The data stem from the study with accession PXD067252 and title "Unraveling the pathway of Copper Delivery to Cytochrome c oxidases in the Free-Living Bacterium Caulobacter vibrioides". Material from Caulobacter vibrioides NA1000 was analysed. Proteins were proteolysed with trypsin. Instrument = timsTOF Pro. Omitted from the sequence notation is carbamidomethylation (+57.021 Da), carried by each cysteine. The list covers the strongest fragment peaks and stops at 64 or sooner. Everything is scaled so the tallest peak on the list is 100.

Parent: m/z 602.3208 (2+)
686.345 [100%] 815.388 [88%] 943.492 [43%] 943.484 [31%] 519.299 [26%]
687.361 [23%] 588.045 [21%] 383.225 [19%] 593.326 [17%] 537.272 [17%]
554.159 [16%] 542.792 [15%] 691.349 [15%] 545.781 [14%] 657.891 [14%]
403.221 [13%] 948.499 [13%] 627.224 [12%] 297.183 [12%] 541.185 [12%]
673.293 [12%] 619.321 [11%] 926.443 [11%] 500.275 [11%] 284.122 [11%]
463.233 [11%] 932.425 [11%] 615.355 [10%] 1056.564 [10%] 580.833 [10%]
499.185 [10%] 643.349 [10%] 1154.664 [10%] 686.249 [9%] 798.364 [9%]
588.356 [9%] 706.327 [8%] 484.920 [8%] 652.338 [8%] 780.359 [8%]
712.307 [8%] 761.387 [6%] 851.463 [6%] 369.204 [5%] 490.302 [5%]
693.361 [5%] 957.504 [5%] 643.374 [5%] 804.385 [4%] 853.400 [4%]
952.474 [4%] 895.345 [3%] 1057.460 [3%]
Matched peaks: 686.345 y6, 815.388 y7, 943.484 y8, 537.272 y9-NH3^2+, 545.781 y9^2+, 284.122 internal-PAD, 615.355 b5, 798.364 y7-NH3
Best candidate: IFKEPADLDR [0.99]
Modified residues: none; Molecular formula: C54H86N14O17; Calculated mass: 1202.6295 Da; Precursor error: -2.1 ppm; Intensity explained: 36%; Bonds covered: 5 of 9; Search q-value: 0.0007; Organism: Caulobacter vibrioides; Measured neutral mass: 1202.627 Da; Residues the ladder does not order: A6-R10